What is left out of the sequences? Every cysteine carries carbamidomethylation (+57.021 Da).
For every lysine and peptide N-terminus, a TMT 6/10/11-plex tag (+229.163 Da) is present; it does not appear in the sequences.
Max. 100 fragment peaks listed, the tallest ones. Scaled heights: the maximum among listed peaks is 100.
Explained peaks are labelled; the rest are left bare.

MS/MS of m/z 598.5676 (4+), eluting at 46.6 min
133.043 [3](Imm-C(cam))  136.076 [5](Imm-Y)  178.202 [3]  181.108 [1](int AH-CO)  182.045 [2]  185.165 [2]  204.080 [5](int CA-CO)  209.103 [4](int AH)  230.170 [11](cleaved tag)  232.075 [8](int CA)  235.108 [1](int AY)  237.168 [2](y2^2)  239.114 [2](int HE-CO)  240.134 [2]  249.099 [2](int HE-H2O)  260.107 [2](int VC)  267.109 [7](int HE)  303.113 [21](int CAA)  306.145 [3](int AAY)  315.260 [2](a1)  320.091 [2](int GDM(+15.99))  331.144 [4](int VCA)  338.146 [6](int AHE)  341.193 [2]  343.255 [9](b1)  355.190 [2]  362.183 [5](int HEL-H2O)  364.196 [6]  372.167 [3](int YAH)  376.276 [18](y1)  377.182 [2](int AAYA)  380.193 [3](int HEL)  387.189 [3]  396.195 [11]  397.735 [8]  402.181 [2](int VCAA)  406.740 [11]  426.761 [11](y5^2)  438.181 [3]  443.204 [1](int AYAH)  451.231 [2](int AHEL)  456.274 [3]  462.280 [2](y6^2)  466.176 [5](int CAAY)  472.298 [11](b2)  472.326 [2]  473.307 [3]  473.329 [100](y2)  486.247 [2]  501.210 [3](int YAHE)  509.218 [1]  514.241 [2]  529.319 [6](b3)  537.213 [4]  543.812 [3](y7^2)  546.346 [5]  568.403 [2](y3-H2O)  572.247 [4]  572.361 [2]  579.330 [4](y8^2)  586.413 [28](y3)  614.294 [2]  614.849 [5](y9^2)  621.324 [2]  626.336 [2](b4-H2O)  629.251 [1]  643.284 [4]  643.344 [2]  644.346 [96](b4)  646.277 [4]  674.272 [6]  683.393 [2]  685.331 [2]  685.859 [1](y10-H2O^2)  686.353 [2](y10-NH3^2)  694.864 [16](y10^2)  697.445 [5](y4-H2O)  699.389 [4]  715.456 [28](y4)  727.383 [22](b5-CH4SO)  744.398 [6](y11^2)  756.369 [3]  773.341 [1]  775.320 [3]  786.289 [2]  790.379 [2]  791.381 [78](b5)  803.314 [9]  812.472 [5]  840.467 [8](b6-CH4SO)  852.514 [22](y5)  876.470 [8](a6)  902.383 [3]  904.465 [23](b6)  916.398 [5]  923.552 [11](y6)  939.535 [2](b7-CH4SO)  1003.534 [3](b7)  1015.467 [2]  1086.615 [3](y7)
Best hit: IEGDM(+15.99)IVCAAYAHELPK
Certainty: 0.99
PTMs: oxidation on M5; Elemental formula: C100[13C]8H173N23[15N]2O31S2; Monoisotopic mass: 2390.2380 Da; Share of listed intensity explained: 82%; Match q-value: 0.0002; Organism: Mus musculus; Precursor neutral mass: 2390.241 Da; Order not shown by the fragments: none

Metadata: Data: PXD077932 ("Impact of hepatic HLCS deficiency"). The sample was prepared from Mus musculus. Conditions of this sample: run type: fraction series; material: liver; genotype: Hlcs floxed; time: 24 h fasted; tmt mix: eGFP-injected control and iCre-injected Hlcs liver knockout; fraction: 1. The digestion used trypsin. Which instrument and fragmentation? Orbitrap Fusion Lumos and HCD.